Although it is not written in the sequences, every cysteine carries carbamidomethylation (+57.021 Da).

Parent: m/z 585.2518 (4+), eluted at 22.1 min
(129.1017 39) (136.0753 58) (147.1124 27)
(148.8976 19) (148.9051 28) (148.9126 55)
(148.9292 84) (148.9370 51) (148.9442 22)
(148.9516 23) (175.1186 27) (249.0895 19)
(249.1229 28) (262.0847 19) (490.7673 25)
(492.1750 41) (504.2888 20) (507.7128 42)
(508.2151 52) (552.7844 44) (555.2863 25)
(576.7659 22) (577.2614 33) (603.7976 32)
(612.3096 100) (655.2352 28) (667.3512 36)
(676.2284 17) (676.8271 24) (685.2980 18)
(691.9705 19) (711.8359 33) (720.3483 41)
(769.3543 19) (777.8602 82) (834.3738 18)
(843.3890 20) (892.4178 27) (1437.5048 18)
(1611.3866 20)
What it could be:
* TM[Oxidation]QDYEDSENEANKYSNKR: 0.99
Molecular formula: C94H144N28O40S; Calculated mass: 2336.9815 Da; Mass error: -1.5 ppm; Matched intensity: 45%; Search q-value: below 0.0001; Observed mass: 2336.978 Da; Residues whose order the peaks leave open: T1-M2, Q3-D4, A12-K14, S16-K18
Fragment annotation:
imm. Y 136.0753
y1 175.1186
b2 249.0895
y8^2 490.7673
b4 492.1750
y4 504.2888
y9^2 555.2863
y10-17^2 603.7976
y10^2 612.3096
b5 655.2352
y5 667.3512
y11^2 676.8271
y12-17^2 711.8359
y12^2 720.3483
y13-17^2 769.3543
y13^2 777.8602

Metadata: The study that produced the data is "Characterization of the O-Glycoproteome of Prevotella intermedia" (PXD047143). Organism(s): Prevotella intermedia ATCC 25611 = DSM 20706. Sample conditions: strain: ATCC 25611. Enzyme: trypsin. Acquired on Orbitrap Fusion Lumos.